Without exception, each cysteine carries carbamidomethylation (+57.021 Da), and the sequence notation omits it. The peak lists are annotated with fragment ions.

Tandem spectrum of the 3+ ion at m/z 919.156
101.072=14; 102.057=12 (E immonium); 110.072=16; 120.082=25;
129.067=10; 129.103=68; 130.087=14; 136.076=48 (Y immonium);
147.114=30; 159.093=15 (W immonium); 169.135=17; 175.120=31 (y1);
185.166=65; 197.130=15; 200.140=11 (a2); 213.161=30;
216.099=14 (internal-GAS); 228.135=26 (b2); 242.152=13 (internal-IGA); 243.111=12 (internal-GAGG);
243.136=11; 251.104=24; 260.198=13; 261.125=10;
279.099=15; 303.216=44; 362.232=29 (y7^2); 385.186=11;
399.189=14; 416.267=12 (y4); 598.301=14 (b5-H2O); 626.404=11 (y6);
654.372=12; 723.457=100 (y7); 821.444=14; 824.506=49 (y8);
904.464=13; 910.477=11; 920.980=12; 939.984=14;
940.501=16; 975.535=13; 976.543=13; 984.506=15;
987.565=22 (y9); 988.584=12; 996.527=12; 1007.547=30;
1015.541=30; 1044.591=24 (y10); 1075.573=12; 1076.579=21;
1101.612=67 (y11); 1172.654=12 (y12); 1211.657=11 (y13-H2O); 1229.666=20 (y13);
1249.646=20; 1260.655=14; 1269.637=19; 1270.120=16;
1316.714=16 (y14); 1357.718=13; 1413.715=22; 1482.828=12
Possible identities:
1. INTTWKPVELEGASGAGGYTPPIGAIR	0.90
PTMs: none; Share of listed intensity explained: 41%; Species: Candida albicans; Precursor neutral mass: 2754.446 Da; Residues the ladder does not order: I1-N2, T3-A13, P22-I23, G24-I26

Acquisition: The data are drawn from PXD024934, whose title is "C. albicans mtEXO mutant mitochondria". The sample was taken from Candida albicans. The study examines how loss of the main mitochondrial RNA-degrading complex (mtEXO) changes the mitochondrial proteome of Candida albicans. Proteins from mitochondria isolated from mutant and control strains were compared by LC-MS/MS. Sample conditions: material: isolated mitochondria; extract: FASP trypsin digest. The protein sample was treated with trypsin for digestion. Tandem mass spectra were obtained on LTQ Orbitrap Elite by means of HCD fragmentation.